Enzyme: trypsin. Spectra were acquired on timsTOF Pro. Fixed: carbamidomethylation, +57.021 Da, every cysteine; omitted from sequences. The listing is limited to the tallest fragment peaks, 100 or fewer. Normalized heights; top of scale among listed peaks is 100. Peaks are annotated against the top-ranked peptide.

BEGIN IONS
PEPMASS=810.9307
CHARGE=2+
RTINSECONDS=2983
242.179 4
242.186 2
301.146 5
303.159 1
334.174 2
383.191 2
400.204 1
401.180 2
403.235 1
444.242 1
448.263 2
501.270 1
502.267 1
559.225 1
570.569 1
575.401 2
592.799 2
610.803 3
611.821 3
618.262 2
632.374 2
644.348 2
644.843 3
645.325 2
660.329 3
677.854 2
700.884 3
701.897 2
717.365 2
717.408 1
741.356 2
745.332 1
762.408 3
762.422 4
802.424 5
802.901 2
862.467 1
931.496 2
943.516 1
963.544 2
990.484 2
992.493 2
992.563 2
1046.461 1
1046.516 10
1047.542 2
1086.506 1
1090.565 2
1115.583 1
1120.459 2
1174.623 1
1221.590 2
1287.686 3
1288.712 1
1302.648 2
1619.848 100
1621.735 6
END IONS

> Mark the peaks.
403.24 is y3, 660.33 is y6, 1046.52 is y10, 1174.62 is y11, 1287.69 is y12, 644.35 is y12++, 700.88 is y13++, 334.17 is b3, 632.37 is b6, 862.47 is b8, 1090.57 is b10, 943.52 is b9-H2O, 802.42 is precursor-NH3++

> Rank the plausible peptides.
GYLLKGETVEGAIDR (99%)

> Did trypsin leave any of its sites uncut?
Number missed: 1, directly after K5.

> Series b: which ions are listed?
b3, b6, b8 and b10.

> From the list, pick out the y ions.
y3, y6, y10, y11, y12 and y13.

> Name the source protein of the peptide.
Ribonucleoside-diphosphate reductase, alpha chain (BKM63_19655, A0A1J7BNB6), residues 35 to 49.